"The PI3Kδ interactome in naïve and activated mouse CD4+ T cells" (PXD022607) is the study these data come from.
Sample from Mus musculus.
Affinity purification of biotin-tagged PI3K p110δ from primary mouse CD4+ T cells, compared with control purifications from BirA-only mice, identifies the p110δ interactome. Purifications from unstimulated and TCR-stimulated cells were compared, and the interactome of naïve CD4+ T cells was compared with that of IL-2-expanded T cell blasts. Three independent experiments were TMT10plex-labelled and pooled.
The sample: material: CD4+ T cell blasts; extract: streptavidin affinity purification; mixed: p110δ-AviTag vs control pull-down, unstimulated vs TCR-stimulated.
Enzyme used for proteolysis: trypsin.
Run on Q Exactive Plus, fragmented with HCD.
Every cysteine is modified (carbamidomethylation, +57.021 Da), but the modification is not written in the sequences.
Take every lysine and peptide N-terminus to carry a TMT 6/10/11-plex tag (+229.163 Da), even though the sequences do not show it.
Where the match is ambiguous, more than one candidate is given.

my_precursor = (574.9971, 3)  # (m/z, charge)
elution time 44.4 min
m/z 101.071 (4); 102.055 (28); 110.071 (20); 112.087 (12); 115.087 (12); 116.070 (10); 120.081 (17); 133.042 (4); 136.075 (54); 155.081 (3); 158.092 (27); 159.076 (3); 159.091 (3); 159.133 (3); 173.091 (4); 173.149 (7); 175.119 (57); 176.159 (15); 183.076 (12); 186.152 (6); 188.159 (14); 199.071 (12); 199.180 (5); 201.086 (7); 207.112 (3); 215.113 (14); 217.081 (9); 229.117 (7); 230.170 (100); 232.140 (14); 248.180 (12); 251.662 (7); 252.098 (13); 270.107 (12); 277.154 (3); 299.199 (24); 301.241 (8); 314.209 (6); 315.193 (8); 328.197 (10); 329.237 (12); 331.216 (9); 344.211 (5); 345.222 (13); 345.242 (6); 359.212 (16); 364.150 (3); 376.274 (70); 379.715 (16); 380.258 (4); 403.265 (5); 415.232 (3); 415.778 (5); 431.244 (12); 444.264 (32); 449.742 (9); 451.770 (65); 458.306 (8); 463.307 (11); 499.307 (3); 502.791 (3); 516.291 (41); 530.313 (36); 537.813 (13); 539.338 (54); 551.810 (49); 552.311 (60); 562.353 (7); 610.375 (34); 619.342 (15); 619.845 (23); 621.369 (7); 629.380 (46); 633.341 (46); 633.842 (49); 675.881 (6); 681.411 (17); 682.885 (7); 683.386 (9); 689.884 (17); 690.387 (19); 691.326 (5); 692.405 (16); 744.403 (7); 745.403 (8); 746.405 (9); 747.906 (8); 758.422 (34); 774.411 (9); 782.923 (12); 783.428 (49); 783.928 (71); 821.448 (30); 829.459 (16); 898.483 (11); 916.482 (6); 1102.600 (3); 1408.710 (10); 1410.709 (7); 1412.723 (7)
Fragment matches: 102.055: Imm-E; 112.087: Imm-R-NH3; 136.075: Imm-Y; 158.092: y1-NH3; 175.119: y1; 215.113: y2-NH3; 230.170: tag ion; 232.140: y2; 328.197: y3-NH3; 331.216: a1; 345.222: y3; 359.212: b1; 364.150: int EAY; 451.770: b4²⁺; 458.306: y4; 516.291: b5²⁺; 551.810: b6²⁺; 552.311: b6²⁺ iso1; 621.369: y5; 633.341: b7²⁺; 633.842: b7²⁺ iso1; 682.885: y10²⁺; 683.386: y10²⁺ iso1; 689.884: b8²⁺; 690.387: b8²⁺ iso1; 692.405: y6; 821.448: y7; 1102.600: b6
Leading candidate: Q[Deamidated]KADEAYLIGR
Est. probability: 99%
Share of listed intensity explained: 44% | Bond coverage: 8 of 10